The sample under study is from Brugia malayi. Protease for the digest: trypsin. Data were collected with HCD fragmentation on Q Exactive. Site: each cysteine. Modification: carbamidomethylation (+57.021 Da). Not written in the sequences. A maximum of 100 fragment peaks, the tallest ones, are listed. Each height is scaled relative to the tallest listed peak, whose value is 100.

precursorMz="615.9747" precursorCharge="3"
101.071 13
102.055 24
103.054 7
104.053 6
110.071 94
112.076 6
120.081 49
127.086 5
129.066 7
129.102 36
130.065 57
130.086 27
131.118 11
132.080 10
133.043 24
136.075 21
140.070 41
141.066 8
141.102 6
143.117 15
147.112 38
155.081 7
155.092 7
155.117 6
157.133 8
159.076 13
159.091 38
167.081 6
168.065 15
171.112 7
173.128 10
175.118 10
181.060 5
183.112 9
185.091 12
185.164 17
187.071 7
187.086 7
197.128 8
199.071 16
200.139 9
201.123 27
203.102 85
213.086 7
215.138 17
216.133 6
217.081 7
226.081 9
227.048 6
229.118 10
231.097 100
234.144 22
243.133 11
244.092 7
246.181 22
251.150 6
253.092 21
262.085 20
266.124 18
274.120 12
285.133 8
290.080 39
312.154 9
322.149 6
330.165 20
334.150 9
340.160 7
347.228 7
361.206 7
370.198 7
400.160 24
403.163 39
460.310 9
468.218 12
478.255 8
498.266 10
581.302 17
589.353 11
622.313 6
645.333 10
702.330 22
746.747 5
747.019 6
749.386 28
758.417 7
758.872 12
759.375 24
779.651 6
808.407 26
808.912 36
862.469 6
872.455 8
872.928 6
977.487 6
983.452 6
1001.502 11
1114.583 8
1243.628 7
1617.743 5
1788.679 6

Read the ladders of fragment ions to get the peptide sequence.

Precursor: m/z 615.9747; charge: 3+; neutral mass: 1844.902 Da.

With water plus a proton (19.018) as the starting point, the y ladder from the C-terminus reads:
y1 147.112: +128.094 = K
y2 246.181: +99.069 = V
y3 361.206: +115.025 = D
y4 498.266: +137.060 = H
y5 645.333: +147.067 = F
y6 758.417: +113.084 = L/I
y7 872.455: +114.038 = N
y8 1001.502: +129.047 = E
y9 1114.583: +113.081 = L/I
y10 1243.628: +129.045 = E
From the final y ion to the full peptide (MH+): 602.28 = a gap, not read here

b ions in order from the N-terminus, measured from a proton (1.007):
b2 231.097: +230.090 = a gap that could be E + T, or M + V
b3 330.165: +99.068 = V

Given the precursor mass, the b ion at 330.165 and the y ion at 1243.628 break bonds that are 273.12 apart: a gap that could be C(+57.02) + L/I, or S + W

What the steps support is <230.090>V<273.12>ELENLFHDVK; they leave the rest open. L = Leu or Ile.

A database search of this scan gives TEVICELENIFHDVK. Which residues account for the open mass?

230.090 = TE (calculated 230.090)
273.12 = IC(cam) (calculated 273.115)
Whole peptide: calculated 1844.898 Da, measured 1844.902.

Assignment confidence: 0.99
Fragment ions: 102.055 [imm E], 110.071 [imm H], 120.081 [imm F], 129.102 [y1-H2O], 130.086 [y1-NH3], 133.043 [imm C(cam)], 147.112 [y1], 203.102 [a2], 213.086 [b2-H2O], 231.097 [b2], 246.181 [y2], 312.154 [b3-H2O], 330.165 [b3], 361.206 [y3], 400.160 [internal FHD], 403.163 [internal ICE], 498.266 [y4], 622.313 [y10++], 645.333 [y5], 702.330 [y11++], 758.417 [y6], 758.872 [y12++], 808.407 [y13++], 808.912 [y13++ M+1], 872.455 [y7], 872.928 [y14++], 1001.502 [y8], 1114.583 [y9], 1243.628 [y10]